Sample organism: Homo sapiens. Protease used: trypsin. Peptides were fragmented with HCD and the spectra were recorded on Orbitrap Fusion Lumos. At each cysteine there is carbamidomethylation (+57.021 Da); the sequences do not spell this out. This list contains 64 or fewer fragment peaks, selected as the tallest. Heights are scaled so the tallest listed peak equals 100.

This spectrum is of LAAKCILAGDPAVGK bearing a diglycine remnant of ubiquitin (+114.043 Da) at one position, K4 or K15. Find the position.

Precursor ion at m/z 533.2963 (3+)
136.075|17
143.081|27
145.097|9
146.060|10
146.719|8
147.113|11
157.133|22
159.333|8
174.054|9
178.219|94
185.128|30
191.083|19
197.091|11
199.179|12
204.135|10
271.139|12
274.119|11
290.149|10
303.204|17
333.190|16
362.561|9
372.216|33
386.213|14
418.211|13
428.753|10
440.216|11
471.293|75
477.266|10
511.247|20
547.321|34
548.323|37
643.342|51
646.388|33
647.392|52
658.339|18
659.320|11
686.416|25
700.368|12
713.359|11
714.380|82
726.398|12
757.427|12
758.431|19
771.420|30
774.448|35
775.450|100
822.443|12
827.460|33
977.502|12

The modification sits at K4, so the peptide is LAAK[+114.0429]CILAGDPAVGK. Take y5 at 471.293, y7 at 643.342 and y8 at 714.380: this evidence fits K4 and not K15.

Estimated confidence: 0.99
Explained peaks: y1 147.11 | y2 204.14 | y3 303.20 | y5 471.29 | y7 643.34 | y8 714.38 | y9 827.46 | b2 185.13 | b5 658.34 | b6 771.42 | b6²⁺ 386.21 | a2 157.13